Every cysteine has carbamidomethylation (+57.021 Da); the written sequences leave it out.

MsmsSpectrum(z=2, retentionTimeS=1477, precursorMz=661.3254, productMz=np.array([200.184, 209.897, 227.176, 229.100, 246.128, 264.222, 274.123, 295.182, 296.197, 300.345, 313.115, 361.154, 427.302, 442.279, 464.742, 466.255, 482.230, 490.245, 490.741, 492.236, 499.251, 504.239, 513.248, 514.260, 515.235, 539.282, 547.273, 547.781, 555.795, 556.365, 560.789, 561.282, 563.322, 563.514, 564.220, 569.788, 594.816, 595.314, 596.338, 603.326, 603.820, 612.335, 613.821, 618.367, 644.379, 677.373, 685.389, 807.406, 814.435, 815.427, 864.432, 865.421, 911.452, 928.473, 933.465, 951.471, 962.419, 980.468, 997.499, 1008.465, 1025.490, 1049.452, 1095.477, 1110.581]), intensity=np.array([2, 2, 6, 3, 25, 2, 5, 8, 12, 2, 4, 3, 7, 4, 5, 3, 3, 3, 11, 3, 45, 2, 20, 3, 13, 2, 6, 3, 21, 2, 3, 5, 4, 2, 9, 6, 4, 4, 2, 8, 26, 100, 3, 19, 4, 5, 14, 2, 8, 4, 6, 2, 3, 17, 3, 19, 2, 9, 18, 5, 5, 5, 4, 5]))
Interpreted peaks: 295.18 [y2] | 427.30 [y3] | 685.39 [y5] | 814.44 [y6] | 928.47 [y7] | 464.74 [y7++] | 1095.48 [y8] | 227.18 [b2] | 911.45 [y7-NH3] | 997.50 [y8-H3PO4] | 499.25 [y8-H3PO4++] | 1110.58 [y9-H3PO4] | 555.80 [y9-H3PO4++] | 296.20 [b3-H3PO4] | 539.28 [b5-H3PO4] | 612.34 [precursor-H3PO4++]
Match: LLS[+79.9663]NEEEK[+4.0251]NR[+6.0201]
Chance of being right: 0.99
Lower-ranked matches: none
Mods: phosphorylation on S3, a SILAC label on K8 and a heavy SILAC label on R10
Mass error: +3.2 ppm
Share of listed intensity explained: 49%
Bonds covered: 6 of 9
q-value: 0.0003
From protein: Cyclin-G-associated kinase (GAK, O14976)
Residues: 71-80
Protein's organism: Homo sapiens
Neutral mass: 1320.636 Da
Residues the ladder does not order: N9-R10

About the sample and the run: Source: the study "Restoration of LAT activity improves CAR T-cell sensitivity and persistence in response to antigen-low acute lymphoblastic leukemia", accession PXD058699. The sample under study is from Homo sapiens. Experimental condition: strain: Jurkat (CD22BBz CAR clone) co-incubated with NALM6; material: cells; time: 15 min co-incubation; extract: phosphopeptides (TiO2 and Fe-NTA enrichment); fraction: high pH fraction 6. Proteins were proteolysed with trypsin. Fragmentation by HCD; spectra measured on Q Exactive HF-X.